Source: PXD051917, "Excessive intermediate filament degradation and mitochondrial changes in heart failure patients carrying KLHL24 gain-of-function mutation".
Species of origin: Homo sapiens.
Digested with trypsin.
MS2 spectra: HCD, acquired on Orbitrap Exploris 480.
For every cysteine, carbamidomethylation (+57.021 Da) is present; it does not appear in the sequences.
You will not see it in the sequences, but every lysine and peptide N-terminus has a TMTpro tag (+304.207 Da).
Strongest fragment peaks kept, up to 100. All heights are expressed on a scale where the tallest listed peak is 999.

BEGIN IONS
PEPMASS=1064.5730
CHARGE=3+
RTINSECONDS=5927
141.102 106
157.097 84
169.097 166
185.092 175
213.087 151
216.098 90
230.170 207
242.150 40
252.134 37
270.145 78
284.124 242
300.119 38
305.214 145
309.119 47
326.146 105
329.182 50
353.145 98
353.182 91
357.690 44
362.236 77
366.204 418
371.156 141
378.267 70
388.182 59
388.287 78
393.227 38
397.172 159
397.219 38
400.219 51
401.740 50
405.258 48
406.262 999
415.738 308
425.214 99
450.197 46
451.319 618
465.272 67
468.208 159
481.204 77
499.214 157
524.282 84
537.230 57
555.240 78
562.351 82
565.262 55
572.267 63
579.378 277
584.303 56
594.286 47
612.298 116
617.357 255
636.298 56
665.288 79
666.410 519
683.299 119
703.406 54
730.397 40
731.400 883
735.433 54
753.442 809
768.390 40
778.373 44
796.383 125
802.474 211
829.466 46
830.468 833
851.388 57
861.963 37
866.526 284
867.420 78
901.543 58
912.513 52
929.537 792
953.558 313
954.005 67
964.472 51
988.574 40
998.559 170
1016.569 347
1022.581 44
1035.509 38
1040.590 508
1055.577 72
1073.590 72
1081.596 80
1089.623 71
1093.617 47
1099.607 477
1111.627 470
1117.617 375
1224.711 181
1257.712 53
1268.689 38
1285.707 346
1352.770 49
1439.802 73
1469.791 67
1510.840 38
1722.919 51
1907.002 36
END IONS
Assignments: 451.32 y1 +K; 579.38 y2 +Q; 666.41 y3 +S; 753.44 y4 +S; 866.53 y5 +L; 953.56 y6 +S; 1040.59 y7 +S; 1111.63 y8 +A; 1224.71 y9 +L; 1352.77 y10 +Q; 1439.80 y11 +S; 1510.84 y12 +A; 1722.92 y14 +PD; 861.96 y14^2+; 1907.00 y16 +PS; 954.01 y16^2+; 406.26 b1 +T; 617.36 b3 +PN; 731.40 b4 +N; 830.47 b5 +V; 929.54 b6 +V; 1016.57 b7 +S; 1117.62 b8 +T; 1285.71 b10 +PA; 1469.79 b12 +PS; 562.35 y2-NH3; 735.43 y4-H2O; 1022.58 y7-H2O; 1093.62 y8-H2O; 912.51 b6-NH3; 998.56 b7-H2O; 1099.61 b8-H2O; 1268.69 b10-NH3; 378.27 a1; 703.41 a4; 802.47 a5; 901.54 a6; 988.57 a7; 1089.62 a8; 1257.71 a10; 141.10 PA-CO internal; 157.10 PS-CO internal; 169.10 PA internal; 185.09 PS internal; 213.09 PD internal; 216.10 SQ internal; 242.15 QL internal; 252.13 TPA-H2O internal; 270.15 TPA internal; 284.12 PDA internal; 300.12 SPD internal; 326.15 PNN internal; 329.18 SQL internal; 353.18 PAPS internal; 371.16 SPDA internal; 397.17 PSPD internal; 400.22 NVVS internal; 425.21 PNNV internal; 468.21 PSPDA internal; 499.21 PDASQ internal; 524.28 PNNVV internal; 555.24 PSPDAS internal; 565.26 PAPSPD internal; 612.30 PDASQL internal; 305.21 whole tag
Proposed peptide: TPNNVVSTPAPSPDASQLASSLSSQK
Confidence: near certain
Monoisotopic mass: 3190.6967 Da | Intensity explained: 82% | Bonds covered: 21 of 25 | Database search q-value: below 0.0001 | Protein's organism: Homo sapiens | Measured neutral mass: 3190.697 Da | Order not shown by the fragments: P2-N3, P9-A10, P11-S12, P13-D14